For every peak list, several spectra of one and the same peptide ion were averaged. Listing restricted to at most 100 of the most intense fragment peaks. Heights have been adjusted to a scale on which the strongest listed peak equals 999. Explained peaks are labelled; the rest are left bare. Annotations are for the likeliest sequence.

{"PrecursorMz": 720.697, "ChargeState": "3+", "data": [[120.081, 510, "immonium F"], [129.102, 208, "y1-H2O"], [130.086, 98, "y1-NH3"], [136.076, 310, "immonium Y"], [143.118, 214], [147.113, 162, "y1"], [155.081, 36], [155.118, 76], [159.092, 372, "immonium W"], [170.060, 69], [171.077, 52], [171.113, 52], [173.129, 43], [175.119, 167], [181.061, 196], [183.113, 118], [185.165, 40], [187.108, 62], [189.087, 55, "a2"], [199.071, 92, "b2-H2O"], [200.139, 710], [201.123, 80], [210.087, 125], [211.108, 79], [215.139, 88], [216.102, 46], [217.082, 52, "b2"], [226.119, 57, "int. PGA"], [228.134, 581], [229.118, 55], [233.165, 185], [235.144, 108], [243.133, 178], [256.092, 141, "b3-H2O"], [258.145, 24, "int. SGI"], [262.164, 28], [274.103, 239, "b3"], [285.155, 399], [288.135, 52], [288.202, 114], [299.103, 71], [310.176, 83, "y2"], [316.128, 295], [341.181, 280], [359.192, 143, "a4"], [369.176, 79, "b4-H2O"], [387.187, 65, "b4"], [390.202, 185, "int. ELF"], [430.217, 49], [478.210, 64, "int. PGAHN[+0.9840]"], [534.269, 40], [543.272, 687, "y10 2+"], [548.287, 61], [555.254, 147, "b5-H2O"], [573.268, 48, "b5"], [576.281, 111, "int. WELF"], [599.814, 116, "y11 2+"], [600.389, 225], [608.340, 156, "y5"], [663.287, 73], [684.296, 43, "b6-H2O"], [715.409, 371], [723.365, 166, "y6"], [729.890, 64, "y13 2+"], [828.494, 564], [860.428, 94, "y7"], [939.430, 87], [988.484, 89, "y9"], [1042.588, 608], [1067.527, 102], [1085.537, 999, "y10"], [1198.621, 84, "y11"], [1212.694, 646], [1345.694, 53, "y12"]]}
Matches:
  ESGIWELFIPGAHN[+0.9840]GQLYK [99%]
Modified residues: deamidation on N14
Chemical formula: C101H146N24O29
Matched intensity: 44%
From protein: 1,4-alpha-glucan branching enzyme GlgB (glgB, P07762)
Protein positions: 171-189

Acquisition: The sample analysed here came from Escherichia coli. The fragments were produced by HCD.